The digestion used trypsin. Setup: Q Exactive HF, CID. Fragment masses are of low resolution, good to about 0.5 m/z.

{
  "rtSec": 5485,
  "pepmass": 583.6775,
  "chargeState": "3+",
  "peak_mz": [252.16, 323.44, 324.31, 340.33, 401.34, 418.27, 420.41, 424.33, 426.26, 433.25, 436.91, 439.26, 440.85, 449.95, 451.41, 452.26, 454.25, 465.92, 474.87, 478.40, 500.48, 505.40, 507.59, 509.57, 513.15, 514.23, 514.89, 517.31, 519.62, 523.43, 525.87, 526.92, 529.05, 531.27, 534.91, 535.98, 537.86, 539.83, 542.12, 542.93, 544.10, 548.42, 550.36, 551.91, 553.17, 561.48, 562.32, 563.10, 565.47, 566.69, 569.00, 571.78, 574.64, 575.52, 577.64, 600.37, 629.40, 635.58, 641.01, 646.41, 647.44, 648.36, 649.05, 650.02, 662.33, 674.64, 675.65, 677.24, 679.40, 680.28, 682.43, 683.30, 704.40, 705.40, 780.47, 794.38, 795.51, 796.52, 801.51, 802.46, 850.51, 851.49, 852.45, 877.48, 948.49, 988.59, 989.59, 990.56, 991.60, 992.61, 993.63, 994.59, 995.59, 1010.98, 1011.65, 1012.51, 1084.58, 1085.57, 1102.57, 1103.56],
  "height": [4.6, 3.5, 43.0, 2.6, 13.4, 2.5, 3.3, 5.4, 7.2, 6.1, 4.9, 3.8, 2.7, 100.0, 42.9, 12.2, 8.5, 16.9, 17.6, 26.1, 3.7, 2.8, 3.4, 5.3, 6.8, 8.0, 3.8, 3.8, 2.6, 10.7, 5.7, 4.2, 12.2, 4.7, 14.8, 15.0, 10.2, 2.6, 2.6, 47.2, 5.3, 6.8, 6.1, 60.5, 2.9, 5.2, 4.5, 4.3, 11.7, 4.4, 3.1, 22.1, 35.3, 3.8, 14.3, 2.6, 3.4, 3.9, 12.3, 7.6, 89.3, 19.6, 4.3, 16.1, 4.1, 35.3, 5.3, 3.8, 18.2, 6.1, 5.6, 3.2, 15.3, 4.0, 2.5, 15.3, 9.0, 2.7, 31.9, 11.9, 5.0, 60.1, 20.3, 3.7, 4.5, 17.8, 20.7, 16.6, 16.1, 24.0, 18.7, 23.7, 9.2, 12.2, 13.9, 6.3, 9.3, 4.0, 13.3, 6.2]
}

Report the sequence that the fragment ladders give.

Converting the precursor at m/z 583.6775 (3+) to neutral mass gives 1748.011 Da.

Beginning at water plus a proton (19.018), read the y ions from the C-terminus:
y1 451.41: +432.39 = K(+304.21)
y2 550.36: +98.95 = V
y3 647.44: +97.08 = P
y4 704.40: +56.96 = G
y5 801.51: +97.11 = P
Last y ion to MH+: 947.51 = a gap (residues unknown)

With a proton (1.007) as the starting point, the b ladder from the N-terminus reads:
b1 433.25: +432.24 = Q with the terminal +304.21
b3 679.40: +246.15 = a gap consistent with D + M, or F + V, or M(+15.99) + V
b4 794.38: +114.98 = D
b5 851.49: +57.11 = G
b6 948.49: +97.00 = P
b8 1102.57: +154.08 = a gap consistent with G + P
Taking water and the last b ion from MH+ leaves 628.44 = a gap (residues unknown)

Combined: (+304.21)-Q[246.15]DGPPGPVK(+304.21). These steps give only the mass of each gap.

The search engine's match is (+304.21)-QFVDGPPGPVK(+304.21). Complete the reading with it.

Gap 246.15 -> FV (246.137)
Total: 1748.012 Da calculated, 1748.011 Da from the precursor.

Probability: 99%
Annotation: 449.95 y6++, 647.44 y3, 551.91 b8++, 851.49 b5, 542.93 b8-H2O++, 324.31 y3++, 451.41 y1, 801.51 y5, 478.40 y7++, 852.45 b5 13C, 648.36 y3 13C, 679.40 b3, 474.87 b6++, 465.92 b6-H2O++, 650.02 b10++ or y10-H2O++, 794.38 b4, 704.40 y4, 535.98 y8++, 577.64 prec-H2O+++, 401.34 y5++, 1102.57 b8, 641.01 b10-H2O++, 452.26 y1 13C, 802.46 y5 13C, 523.43 b7++, 1084.58 b8-H2O, 795.51 b4 13C, 514.23 b7-H2O++, 426.26 b5++, 1103.56 b8 13C, 433.25 b1, 550.36 y2, 680.28 b3 13C, 948.49 b6, 662.33 b3-NH3, 705.40 y4 13C, 629.40 y3-H2O, 600.37 b9++